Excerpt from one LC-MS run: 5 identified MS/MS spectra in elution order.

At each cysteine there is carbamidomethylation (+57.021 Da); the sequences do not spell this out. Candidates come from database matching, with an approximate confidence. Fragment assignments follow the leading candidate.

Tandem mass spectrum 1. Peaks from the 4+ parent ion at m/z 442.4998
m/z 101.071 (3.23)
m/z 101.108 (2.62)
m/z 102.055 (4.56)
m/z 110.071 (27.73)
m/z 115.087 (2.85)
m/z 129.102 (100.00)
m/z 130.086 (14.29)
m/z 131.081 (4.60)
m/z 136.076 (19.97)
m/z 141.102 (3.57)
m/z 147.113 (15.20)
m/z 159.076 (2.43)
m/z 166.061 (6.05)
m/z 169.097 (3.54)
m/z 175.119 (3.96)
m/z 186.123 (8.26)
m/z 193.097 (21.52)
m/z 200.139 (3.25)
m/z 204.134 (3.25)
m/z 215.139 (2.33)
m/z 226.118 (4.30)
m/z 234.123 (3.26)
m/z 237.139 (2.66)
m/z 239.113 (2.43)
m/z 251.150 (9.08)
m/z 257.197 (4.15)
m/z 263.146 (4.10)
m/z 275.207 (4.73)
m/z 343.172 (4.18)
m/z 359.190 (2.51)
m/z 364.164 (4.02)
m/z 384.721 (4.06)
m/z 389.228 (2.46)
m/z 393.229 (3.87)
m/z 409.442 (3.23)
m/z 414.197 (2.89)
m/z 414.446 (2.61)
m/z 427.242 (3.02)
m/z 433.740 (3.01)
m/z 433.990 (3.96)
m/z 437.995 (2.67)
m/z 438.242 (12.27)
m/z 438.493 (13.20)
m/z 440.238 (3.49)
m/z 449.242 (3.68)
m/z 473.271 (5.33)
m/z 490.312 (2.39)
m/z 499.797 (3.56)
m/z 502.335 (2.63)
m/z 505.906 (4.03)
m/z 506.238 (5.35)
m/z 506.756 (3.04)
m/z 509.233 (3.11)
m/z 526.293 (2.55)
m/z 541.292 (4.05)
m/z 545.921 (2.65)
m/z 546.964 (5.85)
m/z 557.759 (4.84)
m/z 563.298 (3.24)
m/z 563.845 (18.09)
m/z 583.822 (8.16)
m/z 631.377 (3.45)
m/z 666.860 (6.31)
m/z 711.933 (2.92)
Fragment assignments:
* 147.113 = y(1)
* 502.335 = y(4)
* 631.377 = y(5)
* 384.721 = y(6)(2+)
* 449.242 = y(7)(2+)
* 506.756 = y(8)(2+)
* 563.298 = y(9)(2+)
* 546.964 = y(13)(3+)
* 257.197 = b(2)
* 129.102 = b(2)(2+)
* 130.086 = y(1)-NH3
* 440.238 = y(7)-H2O(2+)
* 427.242 = b(7)-NH3(2+)
* 101.108 = a(1)
* 437.995 = prec-H2O(4+)
* 438.242 = prec-NH3(4+)
* 101.071 = imm(Q)
* 102.055 = imm(E)
* 110.071 = imm(H)
* 438.493 = prec-NH3(4+) M+1
Best candidate: KKKQELDEHEKNLK - very strong, 99%
Precursor error: +0.8 ppm
Taxon: Homo sapiens

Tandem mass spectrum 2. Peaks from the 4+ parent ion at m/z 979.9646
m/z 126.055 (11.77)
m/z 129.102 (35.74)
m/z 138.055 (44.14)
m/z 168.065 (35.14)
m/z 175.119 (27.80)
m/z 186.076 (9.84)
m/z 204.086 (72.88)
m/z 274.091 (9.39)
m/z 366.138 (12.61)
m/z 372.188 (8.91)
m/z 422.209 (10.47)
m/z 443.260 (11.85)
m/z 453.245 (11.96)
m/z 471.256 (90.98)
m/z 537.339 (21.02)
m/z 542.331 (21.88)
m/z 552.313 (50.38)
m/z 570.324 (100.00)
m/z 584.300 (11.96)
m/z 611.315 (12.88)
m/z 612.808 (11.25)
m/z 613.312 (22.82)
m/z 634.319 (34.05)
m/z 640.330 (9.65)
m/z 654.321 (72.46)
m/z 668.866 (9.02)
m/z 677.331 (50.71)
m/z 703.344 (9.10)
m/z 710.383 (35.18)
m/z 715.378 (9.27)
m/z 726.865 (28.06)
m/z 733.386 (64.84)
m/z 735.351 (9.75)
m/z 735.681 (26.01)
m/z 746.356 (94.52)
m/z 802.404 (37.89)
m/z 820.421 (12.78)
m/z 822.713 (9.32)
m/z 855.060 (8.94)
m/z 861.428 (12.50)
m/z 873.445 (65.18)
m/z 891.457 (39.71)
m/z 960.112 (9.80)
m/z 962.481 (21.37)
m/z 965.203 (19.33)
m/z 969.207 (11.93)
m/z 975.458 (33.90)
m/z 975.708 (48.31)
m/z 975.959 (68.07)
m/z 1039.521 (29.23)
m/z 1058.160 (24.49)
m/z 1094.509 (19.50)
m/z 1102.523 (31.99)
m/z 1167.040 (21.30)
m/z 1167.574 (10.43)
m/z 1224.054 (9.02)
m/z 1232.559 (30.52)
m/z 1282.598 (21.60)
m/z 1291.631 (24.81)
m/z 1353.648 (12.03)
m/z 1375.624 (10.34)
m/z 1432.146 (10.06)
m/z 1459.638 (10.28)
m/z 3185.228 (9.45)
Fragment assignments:
* 175.119 = y(1)
* 654.321 = y(17)(3+)
* 1102.523 = y(20)(2+)
* 735.351 = y(20)(3+)
* 1167.040 = y(21)(2+)
* 1232.559 = y(22)(2+)
* 855.060 = y(23)(3+)
* 746.356 = b(6)
* 422.209 = b(7)(2+)
* 1039.521 = b(9)
* 1167.574 = b(10)
* 584.300 = b(10)(2+)
* 612.808 = b(11)(2+)
* 1353.648 = b(12)
* 677.331 = b(12)(2+)
* 726.865 = b(13)(2+)
* 1224.054 = y(22)-NH3(2+)
* 975.458 = prec-NH3(4+)
* 613.312 = b(11)(2+) M+1
* 735.681 = y(20)(3+) M+1
* 975.708 = prec-NH3(4+) M+1
* 975.959 = prec-NH3(4+) M+2
Best candidate: RPQYSNPPVQGEVMEGADNQGAGEQGRPVRQNMYR at M+1 - strong, 90%
Taxon: Homo sapiens

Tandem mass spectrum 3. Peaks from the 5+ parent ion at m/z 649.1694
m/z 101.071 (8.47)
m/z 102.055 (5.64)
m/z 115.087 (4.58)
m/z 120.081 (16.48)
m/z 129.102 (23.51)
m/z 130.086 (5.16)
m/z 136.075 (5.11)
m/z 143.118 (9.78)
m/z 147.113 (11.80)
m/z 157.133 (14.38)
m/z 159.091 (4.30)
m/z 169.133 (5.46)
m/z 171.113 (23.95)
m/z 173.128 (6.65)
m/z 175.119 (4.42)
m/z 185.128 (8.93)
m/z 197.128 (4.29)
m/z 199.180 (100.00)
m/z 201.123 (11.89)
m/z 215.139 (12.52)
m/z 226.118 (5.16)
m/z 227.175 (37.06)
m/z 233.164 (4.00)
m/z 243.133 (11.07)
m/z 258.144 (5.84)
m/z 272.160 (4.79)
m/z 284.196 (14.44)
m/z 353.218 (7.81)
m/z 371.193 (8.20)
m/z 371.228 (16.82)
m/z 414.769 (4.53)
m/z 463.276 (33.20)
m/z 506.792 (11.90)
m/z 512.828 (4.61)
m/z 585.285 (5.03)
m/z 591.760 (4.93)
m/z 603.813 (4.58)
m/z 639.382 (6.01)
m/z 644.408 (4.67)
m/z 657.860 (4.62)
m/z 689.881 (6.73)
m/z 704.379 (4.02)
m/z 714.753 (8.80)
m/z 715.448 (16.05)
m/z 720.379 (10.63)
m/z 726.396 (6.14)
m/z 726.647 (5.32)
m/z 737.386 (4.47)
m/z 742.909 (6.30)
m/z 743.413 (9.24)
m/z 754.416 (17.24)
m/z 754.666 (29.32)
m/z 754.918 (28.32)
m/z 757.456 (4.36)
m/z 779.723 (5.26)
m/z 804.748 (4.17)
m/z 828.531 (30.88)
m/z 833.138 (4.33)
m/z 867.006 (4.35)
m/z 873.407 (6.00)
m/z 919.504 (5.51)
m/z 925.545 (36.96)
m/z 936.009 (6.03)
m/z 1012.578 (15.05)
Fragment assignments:
* 147.113 = y(1)
* 644.408 = y(5)
* 715.448 = y(6)
* 828.531 = y(7)
* 414.769 = y(7)(2+)
* 512.828 = y(9)(2+)
* 867.006 = y(15)(2+)
* 714.753 = y(19)(3+)
* 227.175 = b(2)
* 754.918 = b(13)(2+)
* 129.102 = y(1)-H2O
* 130.086 = y(1)-NH3
* 258.144 = y(2)-NH3
* 371.228 = y(3)-NH3
* 199.180 = a(2)
* 272.160 = int ALS
* 284.196 = int VIA
* 371.193 = int LEQ
* 101.071 = imm(Q)
* 102.055 = imm(E)
Best candidate: LILEQMQKDPQALSEHLKNPVIAQKIQK at M+1 - strong, 90%
Taxon: Homo sapiens

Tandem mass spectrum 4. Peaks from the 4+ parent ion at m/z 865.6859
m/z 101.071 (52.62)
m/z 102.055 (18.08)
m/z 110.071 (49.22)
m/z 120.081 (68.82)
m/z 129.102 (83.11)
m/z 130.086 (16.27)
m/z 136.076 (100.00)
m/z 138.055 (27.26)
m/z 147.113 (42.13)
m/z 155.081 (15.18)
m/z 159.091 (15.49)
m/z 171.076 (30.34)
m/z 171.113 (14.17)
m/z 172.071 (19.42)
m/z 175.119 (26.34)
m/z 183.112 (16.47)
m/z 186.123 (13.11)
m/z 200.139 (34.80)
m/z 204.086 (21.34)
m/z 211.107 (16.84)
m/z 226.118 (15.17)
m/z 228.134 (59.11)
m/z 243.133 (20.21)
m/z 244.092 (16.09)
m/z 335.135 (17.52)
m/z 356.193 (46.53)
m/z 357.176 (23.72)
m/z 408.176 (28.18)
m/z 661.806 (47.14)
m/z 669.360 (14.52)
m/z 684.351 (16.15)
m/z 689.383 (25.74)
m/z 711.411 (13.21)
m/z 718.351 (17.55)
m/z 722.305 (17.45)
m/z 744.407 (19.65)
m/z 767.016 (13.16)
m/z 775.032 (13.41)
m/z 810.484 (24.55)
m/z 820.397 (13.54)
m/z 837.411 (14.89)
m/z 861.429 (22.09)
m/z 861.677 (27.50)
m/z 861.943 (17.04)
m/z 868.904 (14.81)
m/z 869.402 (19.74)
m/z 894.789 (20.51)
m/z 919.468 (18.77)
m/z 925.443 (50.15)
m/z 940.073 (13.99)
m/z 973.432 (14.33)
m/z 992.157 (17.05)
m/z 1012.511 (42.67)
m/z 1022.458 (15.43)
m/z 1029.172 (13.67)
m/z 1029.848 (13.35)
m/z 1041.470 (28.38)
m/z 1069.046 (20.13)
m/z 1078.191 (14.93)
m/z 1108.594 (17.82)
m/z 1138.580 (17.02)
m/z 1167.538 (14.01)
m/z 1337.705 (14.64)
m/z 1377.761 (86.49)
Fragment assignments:
* 147.113 = y(1)
* 925.443 = y(8)
* 684.351 = y(12)(2+)
* 919.468 = y(16)(2+)
* 1012.511 = y(17)(2+)
* 1069.046 = y(18)(2+)
* 894.789 = y(23)(3+)
* 992.157 = y(25)(3+)
* 228.134 = b(2)
* 357.176 = b(3)
* 661.806 = b(11)(2+)
* 718.351 = b(12)(2+)
* 868.904 = b(14)(2+)
* 129.102 = y(1)-H2O
* 130.086 = y(1)-NH3
* 211.107 = b(2)-NH3
* 1167.538 = b(10)-H2O
* 200.139 = a(2)
* 101.071 = imm(Q)
* 102.055 = imm(E)
* 110.071 = imm(H)
* 136.076 = imm(Y)
* 159.091 = imm(W)
* 869.402 = b(14)(2+) M+1
Best candidate: LNEQYEHASIHLWDLLEGKEKPVCGTTYK at M+1 - strong, 90%
Taxon: Homo sapiens

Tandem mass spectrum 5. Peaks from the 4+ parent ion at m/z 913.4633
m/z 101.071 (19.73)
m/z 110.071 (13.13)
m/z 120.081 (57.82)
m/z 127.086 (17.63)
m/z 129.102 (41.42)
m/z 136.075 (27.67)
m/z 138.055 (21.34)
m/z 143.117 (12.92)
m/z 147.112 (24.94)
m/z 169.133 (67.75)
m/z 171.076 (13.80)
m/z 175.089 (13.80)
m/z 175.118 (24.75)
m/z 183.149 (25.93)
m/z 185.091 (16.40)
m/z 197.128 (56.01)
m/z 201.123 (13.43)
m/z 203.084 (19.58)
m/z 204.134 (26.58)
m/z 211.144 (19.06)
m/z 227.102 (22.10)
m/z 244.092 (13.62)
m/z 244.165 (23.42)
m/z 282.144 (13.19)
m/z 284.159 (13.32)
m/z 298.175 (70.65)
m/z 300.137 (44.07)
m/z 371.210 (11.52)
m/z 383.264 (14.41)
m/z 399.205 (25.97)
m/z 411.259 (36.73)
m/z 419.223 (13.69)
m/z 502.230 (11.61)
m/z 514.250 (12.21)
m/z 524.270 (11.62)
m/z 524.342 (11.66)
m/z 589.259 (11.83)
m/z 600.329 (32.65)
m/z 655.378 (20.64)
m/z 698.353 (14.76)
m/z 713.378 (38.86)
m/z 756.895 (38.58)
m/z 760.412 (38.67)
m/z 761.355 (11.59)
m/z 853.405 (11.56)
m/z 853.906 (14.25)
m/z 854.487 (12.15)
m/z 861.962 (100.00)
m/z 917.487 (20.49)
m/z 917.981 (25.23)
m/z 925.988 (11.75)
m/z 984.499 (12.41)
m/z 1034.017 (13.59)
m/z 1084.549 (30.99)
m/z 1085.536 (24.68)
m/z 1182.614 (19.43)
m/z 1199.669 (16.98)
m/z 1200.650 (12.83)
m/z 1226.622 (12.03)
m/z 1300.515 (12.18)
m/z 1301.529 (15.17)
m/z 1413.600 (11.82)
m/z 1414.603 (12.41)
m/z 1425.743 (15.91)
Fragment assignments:
* 175.118 = y(1)
* 760.412 = y(6)
* 600.329 = y(10)(2+)
* 1425.743 = y(12)
* 713.378 = y(12)(2+)
* 756.895 = y(13)(2+)
* 861.962 = y(15)(2+)
* 925.988 = y(16)(2+)
* 1034.017 = y(18)(2+)
* 1084.549 = y(19)(2+)
* 1182.614 = y(21)(2+)
* 203.084 = b(2)
* 300.137 = b(3)
* 399.205 = b(4)
* 698.353 = b(7)
* 917.487 = y(16)-NH3(2+)
* 175.089 = a(2)
* 371.210 = a(4)
* 284.159 = int SPV
* 298.175 = int VPT
* 502.230 = int PEFQ
* 514.250 = int PVTTD
* 524.270 = int PISPE
* 589.259 = int PEFQS
* 101.071 = imm(Q)
* 120.081 = imm(F)
* 917.981 = y(16)-NH3(2+) M+1
Best candidate: AMPVPTTPEFQSPVTTDQPISPEPITQPSCIKR at M+1 - strong, 90%
Taxon: Homo sapiens

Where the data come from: The sample derives from Homo sapiens. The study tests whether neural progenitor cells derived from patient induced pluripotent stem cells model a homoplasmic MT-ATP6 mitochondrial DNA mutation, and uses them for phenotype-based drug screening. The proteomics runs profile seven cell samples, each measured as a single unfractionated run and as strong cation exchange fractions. Digestion: trypsin. Fragmentation | HCD.